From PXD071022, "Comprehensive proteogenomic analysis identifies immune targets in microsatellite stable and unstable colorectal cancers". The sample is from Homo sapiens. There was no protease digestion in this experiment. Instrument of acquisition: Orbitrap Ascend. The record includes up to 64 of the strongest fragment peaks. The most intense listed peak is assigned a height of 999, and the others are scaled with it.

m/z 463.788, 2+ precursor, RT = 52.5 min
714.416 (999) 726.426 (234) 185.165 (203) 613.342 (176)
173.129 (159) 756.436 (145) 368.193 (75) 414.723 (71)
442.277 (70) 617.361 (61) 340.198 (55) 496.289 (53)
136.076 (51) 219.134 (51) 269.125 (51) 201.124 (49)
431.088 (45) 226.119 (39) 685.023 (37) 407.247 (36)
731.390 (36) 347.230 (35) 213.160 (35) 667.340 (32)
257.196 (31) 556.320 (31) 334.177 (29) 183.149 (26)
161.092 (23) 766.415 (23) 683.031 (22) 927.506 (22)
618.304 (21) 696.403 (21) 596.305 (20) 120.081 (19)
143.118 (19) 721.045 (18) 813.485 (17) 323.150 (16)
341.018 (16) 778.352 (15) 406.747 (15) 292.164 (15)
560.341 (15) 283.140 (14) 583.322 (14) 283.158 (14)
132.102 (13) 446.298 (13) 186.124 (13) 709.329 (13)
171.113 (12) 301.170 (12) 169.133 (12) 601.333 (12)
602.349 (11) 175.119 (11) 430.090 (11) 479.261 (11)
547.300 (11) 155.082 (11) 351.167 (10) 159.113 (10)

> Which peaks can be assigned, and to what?
132.10 -> y1, 155.08 -> internal PG, 185.17 -> a2, 201.12 -> y2-H2O, 213.16 -> b2, 219.13 -> y2, 269.13 -> internal PGN, 347.23 -> y3, 368.19 -> internal VPGN, 407.25 -> y8++, 446.30 -> y4, 496.29 -> internal PGNVK, 560.34 -> y5, 583.32 -> internal PGNVKS, 617.36 -> y6, 696.40 -> y7-H2O, 714.42 -> y7, 813.49 -> y8

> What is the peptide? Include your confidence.
IVPGNVKSL
Match confidence: 0.99
Also possible: none

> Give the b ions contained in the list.
b2.